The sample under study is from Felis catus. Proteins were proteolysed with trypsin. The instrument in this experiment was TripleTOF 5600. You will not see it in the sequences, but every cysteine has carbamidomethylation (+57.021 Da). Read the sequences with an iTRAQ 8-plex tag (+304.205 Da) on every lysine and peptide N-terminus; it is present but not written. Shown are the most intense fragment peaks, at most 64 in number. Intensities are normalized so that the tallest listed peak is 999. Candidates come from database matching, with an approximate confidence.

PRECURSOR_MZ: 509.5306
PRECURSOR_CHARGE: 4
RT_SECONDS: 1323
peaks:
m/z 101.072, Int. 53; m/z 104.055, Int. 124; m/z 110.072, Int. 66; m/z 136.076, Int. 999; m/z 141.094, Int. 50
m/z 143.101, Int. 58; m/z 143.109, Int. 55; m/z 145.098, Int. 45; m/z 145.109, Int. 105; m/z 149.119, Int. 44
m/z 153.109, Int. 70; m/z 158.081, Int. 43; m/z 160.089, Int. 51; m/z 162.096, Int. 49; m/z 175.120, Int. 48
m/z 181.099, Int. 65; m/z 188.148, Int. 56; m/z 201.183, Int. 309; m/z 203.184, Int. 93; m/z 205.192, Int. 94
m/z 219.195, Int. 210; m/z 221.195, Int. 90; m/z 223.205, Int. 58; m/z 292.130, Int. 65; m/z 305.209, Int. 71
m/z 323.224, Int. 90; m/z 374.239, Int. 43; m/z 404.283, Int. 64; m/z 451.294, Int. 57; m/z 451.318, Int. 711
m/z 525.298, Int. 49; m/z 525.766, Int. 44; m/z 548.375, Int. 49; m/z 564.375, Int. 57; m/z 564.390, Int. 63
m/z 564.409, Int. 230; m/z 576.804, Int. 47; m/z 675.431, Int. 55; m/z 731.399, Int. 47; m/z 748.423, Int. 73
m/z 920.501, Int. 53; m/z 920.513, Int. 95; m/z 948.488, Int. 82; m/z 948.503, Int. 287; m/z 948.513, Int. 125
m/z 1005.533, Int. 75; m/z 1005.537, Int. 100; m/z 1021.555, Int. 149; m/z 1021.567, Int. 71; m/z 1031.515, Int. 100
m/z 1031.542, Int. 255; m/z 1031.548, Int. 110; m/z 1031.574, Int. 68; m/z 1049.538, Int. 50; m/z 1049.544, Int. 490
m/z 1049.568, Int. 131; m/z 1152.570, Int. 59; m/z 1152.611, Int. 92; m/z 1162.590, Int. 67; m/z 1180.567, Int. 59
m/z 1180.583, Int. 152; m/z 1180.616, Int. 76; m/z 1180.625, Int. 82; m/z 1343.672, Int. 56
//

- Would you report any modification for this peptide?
  Modifications to report: none.

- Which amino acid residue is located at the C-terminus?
  K, lysine.

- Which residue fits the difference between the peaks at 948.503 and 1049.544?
  Gap 101.041: threonine (T), residue mass 101.048.

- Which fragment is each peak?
  136.076 immonium Y | 451.318 y1 | 1049.544 b7 | 948.503 b6 | 1031.542 b7-18 | 564.409 y2 | 1180.583 b8 | 1021.555 a7 | 104.055 immonium M | 920.513 a6 | 748.423 b4 | 1162.590 b8-18 | 292.130 internal-YQ | 1343.672 b9 | 675.431 y3-17 | 101.072 immonium Q | 731.399 b4-17

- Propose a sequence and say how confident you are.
  #1 SRAEAETMYQIK | 99%

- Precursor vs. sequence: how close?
  Taking 509.5330 as the calculated m/z, the error equals -4.7 ppm.

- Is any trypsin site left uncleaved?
  1, C-terminal to R2.